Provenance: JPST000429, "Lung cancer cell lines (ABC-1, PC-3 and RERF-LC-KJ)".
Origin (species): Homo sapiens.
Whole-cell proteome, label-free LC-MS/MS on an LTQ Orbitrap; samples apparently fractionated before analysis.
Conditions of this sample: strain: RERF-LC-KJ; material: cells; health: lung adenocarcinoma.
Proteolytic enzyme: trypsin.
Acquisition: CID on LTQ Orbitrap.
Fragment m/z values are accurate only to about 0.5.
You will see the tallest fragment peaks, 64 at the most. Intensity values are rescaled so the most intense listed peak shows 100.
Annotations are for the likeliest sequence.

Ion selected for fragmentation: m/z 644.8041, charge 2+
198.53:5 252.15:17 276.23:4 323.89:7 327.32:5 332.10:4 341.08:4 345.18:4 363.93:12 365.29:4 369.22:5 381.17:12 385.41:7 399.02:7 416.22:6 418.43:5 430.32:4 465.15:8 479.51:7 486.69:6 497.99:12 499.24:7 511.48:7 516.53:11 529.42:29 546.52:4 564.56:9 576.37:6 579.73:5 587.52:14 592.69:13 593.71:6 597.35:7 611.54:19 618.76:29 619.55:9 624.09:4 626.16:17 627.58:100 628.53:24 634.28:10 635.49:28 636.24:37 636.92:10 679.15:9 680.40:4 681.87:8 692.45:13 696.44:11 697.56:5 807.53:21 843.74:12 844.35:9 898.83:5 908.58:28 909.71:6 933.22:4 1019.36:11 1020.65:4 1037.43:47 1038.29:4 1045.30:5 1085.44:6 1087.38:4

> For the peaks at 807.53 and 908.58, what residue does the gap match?
A gap of 101.05 fits threonine (T), residue mass 101.05.

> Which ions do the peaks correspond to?
332.10 is y3, 692.45 is y6, 807.53 is y7, 908.58 is y8, 1037.43 is y9, 252.15 is b2, 381.17 is b3, 597.35 is b5, 696.44 is b6, 1085.44 is b9, 576.37 is y5-NH3, 1020.65 is y9-NH3, 465.15 is b4-NH3, 636.24 is prec-H2O 2+, 697.56 is b6 iso1, 909.71 is y8 iso1, 1038.29 is y9 iso1

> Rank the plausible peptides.
NHETDVNFQGK, probability 99%

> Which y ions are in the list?
y3, y6, y7, y8 and y9.

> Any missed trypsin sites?
The peptide contains none.

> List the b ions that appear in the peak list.
b2, b3, b5, b6 and b9.

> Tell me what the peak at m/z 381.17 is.
m/z 381.17 corresponds to b3, i.e. the first 3 residues (NHE), charge 1+.